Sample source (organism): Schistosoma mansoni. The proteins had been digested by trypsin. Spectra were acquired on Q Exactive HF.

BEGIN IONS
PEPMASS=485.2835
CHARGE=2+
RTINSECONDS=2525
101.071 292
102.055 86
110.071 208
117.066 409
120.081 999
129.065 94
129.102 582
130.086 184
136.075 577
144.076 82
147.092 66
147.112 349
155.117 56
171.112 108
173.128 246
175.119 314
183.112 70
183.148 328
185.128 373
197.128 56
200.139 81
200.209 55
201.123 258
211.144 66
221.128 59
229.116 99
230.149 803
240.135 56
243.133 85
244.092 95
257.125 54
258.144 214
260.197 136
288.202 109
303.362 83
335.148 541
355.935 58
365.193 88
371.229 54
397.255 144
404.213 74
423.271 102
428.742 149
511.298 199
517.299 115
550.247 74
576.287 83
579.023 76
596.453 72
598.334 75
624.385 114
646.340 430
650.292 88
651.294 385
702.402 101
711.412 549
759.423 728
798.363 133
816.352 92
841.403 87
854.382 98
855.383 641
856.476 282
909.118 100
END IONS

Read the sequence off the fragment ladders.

Converting the precursor at m/z 485.2835 (2+) to neutral mass gives 968.552 Da.

For the y series, read from the C-terminus and start from water plus a proton (19.018):
y1 147.112: +128.094 = K
y3 404.213: +257.101 = a gap consistent with A + W, or C(+57.02) + P, or E + Q
y4 517.299: +113.086 = L/I
y5 646.340: +129.041 = E
y6 759.423: +113.083 = L/I
y7 856.476: +97.053 = P
Step from the last y ion to MH+: 113.08 = L/I

Reading, N- to C-terminus: LPLEL<gap 257.101>K (unresolved stretches are given as masses). Any L could be I.

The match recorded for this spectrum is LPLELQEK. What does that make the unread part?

QE accounts for the 257.101 gap (calc. 257.101).
Its calculated mass is 968.554 Da, and the precursor gives 968.552.

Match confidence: 99%
What each peak is: y6 (759.42) | y1-H2O (129.10) | y5 (646.34) | y1 (147.11) | a2 (183.15) | immonium Q (101.07) | y7 (856.48) | y2-H2O (258.14) | y1-NH3 (130.09) | y7++ (428.74) | y4 (517.30) | immonium E (102.06) | y3 (404.21) | b2 (211.14)